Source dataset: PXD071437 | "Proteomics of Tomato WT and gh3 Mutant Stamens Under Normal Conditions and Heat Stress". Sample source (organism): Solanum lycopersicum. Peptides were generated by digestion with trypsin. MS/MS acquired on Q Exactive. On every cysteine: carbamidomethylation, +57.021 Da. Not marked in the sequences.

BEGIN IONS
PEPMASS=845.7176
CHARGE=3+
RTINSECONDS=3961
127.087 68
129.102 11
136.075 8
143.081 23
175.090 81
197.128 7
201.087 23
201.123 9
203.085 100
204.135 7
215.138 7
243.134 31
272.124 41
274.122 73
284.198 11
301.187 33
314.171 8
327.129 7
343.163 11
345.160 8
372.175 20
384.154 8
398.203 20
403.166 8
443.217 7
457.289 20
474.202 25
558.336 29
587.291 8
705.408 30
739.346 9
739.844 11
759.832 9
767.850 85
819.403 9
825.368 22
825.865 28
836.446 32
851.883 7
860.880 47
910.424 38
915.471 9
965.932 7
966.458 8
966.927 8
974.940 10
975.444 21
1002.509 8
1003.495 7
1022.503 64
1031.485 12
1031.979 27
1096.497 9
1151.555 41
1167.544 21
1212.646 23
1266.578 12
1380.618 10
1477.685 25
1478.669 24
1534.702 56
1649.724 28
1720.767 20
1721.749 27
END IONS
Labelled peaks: y2 204.135, y3 301.187, y4 457.289, y5 558.336, y6 705.408, y7 836.446, y9 1022.503, y10 1151.555, y11 1266.578, y12 1380.618, y13 1477.685, y13^2 739.346, y14 1534.702, y14^2 767.850, y15 1649.724, y15^2 825.368, y16 1720.767, y16^2 860.880, y17^2 910.424, y18^2 974.940, y19^2 1031.485, b2 203.085, b3 274.122, b4 345.160, b5 474.202, b6 587.291, y1-H2O 129.102, y16-H2O^2 851.883, y18-H2O^2 965.932, a2 175.090, internal-AA 143.081, internal-AE 201.087, internal-EI-CO 215.138, internal-EI 243.134, internal-AAE 272.124, internal-AEI 314.171, internal-PND 327.129, internal-VADG 343.163, internal-EIE 372.175, internal-DGPN 384.154, internal-MAAE 403.166, internal-AEIE 443.217, y13^2 M+1 739.844, y15^2 M+1 825.865, y18^2 M+1 975.444, y19^2 M+1 1031.979
Ranking:
1) AMAAEIEVADGPNDEGEMFTRPGK [near certain]
Mods: none
Elemental formula: C106H167N29O39S2
Calculated monoisotopic mass: 2534.1417 Da
Precursor error: -4.2 ppm
Share of listed intensity explained: 81%
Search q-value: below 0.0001
Protein match: Cytochrome c domain-containing protein (LOC101248061, A0A3Q7FDY7)
Residues: 132-155
Species: Solanum lycopersicum
Order not shown by the fragments: A1-M2, G16-E17, G23-K24